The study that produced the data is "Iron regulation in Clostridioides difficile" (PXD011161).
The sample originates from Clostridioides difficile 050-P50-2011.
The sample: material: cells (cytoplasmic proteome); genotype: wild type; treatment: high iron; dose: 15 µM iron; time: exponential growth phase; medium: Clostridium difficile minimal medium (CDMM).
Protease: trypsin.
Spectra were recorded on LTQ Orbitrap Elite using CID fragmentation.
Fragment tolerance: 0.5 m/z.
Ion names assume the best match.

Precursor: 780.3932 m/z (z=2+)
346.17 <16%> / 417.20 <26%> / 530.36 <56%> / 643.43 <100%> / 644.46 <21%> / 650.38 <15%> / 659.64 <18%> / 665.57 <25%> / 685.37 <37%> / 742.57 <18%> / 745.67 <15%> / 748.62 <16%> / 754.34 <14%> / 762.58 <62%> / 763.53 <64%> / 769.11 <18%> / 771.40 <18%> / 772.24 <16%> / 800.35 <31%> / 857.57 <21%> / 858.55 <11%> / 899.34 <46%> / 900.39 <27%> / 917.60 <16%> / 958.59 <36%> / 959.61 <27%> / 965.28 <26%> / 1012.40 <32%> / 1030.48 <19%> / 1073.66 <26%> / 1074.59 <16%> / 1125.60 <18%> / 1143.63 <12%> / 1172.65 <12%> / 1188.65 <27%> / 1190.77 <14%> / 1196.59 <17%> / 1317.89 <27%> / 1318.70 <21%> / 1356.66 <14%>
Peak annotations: 346.17 y4 | 417.20 y5 +A | 530.36 y6 +I | 643.43 y7 +I | 742.57 y8 +V | 857.57 y9 +D | 958.59 y10 +T | 1073.66 y11 +D | 1188.65 y12 +D | 659.64 y13++ +E | 1030.48 b9 | 1143.63 b10 +I | 1356.66 b13 +AAA | 650.38 y13-H2O++ | 685.37 b6-H2O | 800.35 b7-H2O | 899.34 b8-H2O | 1012.40 b9-H2O | 1125.60 b10-H2O | 1196.59 b11-H2O | 771.40 prec-H2O++ | 644.46 y7 M+1 | 858.55 y9 M+1 | 900.39 b8-H2O M+1 | 959.61 y10 M+1 | 1074.59 y11 M+1
ID: EIEDDTDVIIAAAGK
Assignment confidence: 99%
Lower-ranked matches: -
Chemical formula: C66H110N16O27
Backbone bonds with an ion: 11 of 14
Protein match: N5-carboxyaminoimidazole ribonucleotide mutase (purE, A0AAX3H3A7)
Organism: Clostridioides difficile